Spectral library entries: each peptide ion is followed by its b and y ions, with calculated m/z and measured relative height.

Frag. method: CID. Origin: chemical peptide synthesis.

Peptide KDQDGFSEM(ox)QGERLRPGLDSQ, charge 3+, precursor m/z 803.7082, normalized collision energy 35
487.215 21 b4
521.294 8 y9^2
616.294 10 y6
678.355 3 y12^2
751.873 13 y13^2
762.823 5 b13^2
772.395 5 y7
778.337 5 b7
859.910 13 y15^2
897.415 8 b15^2
907.379 3 b8
933.444 8 y16^2
961.955 100 y17^2
1019.468 18 y18^2
1083.498 28 y19^2
1088.508 13 b19^2
1132.024 10 b20^2
1141.011 72 y20^2

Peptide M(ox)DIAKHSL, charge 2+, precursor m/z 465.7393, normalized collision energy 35
219.134 39 y2
263.070 39 b2
334.708 6 y6^2
356.193 39 y3
376.154 56 b3
392.222 39 y7^2
400.192 100 b7^2
447.191 33 b4
484.288 39 y4
555.325 72 y5
668.409 28 y6
712.345 11 b6
783.436 11 y7

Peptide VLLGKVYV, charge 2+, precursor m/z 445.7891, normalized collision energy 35
213.160 41 b2
281.150 6 y2
326.244 8 b3
339.713 4 y6^2
387.250 4 b7^2
396.255 2 y7^2
565.334 22 y5
610.429 4 b6
678.419 100 y6
773.492 11 b7
791.503 3 y7

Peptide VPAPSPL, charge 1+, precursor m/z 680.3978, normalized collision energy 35
229.155 100 y2
268.166 7 b3
316.187 11 y3
365.218 3 b4
413.239 98 y4
452.250 50 b5
484.277 34 y5
549.303 5 b6
581.329 52 y6

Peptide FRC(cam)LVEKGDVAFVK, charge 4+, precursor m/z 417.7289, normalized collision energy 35
147.113 4 y1
197.128 7 y3^2
232.647 13 y4^2
246.181 8 y2
282.181 1 y5^2
289.149 7 b4^2
304.177 2 b2
338.684 15 b5^2
339.695 7 y6^2
364.541 6 y10^3
369.187 7 b9^3
393.250 89 y3
402.210 7 b10^3
403.205 3 b6^2
425.889 7 b11^3
432.253 7 y8^2
455.580 2 y12^3
464.207 26 b3
467.252 1 b7^2
495.763 5 b8^2
496.774 40 y9^2
507.613 3 y13^3
507.934 5 b13^3
546.308 27 y10^2
553.277 36 b9^2
563.355 2 y5
577.292 13 b4
602.850 100 y11^2
638.329 24 b11^2
676.360 4 b5
711.864 3 b12^2
735.404 2 y7
805.403 3 b6

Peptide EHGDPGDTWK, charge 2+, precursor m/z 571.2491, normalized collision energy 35
267.109 11 b2
434.240 22 y3
439.157 22 b4
506.728 15 y9^2
536.210 7 b5
549.267 22 y4
703.341 100 y6
708.258 7 b7
818.368 4 y7
875.389 41 y8
995.385 4 b9

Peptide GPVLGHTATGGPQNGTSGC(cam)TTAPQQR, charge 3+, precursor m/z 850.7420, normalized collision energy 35
303.178 1 y2
481.230 1 y8^2
528.289 100 y4
553.256 2 y10^2
561.314 2 b6
587.304 3 b13^2
599.326 30 y5
603.780 2 y11^2
632.291 4 y12^2
644.326 6 b14^2
662.362 1 b7
672.836 6 b15^2
689.312 6 y13^2
700.374 19 y6
723.360 8 b16^2
733.399 5 b8
766.876 10 b17^2
795.387 6 b18^2
801.421 21 y7
830.379 11 y16^2
834.447 8 b9
858.890 1 y17^2
875.402 6 b19^2
891.468 5 b10
909.413 6 y18^2
925.926 9 b20^2
944.932 1 y19^2
948.490 9 b11
961.452 7 y8
976.450 21 b21^2
995.456 15 y20^2
1011.969 63 b22^2
1018.473 18 y9
1060.495 1 b23^2
1092.496 6 y22^2
1105.505 16 y10
1124.524 3 b24^2
1149.038 3 y23^2
1173.601 5 b13
1188.553 7 b25^2
1206.553 3 y11
1263.575 6 y12
1287.644 4 b14
1344.666 1 b15
1377.618 2 y13
1445.713 2 b16

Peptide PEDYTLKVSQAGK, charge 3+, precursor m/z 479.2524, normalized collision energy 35
147.113 3 y1
204.134 4 y2
227.103 10 b2
275.171 6 y3
295.169 4 y6^2
342.130 22 b3
359.216 13 y7^2
403.230 4 y4
415.758 6 y8^2
424.213 1 b7^2
466.282 5 y9^2
473.748 2 b8^2
490.262 37 y5
505.193 6 b4
517.264 2 b9^2
547.814 22 y10^2
581.293 3 b10^2
589.330 64 y6
605.327 49 y11^2
606.241 63 b5
616.812 2 b11^2
645.322 7 b12^2
669.849 100 y12^2
717.425 14 y7
719.325 13 b6
830.509 4 y8
847.420 5 b7
931.557 2 y9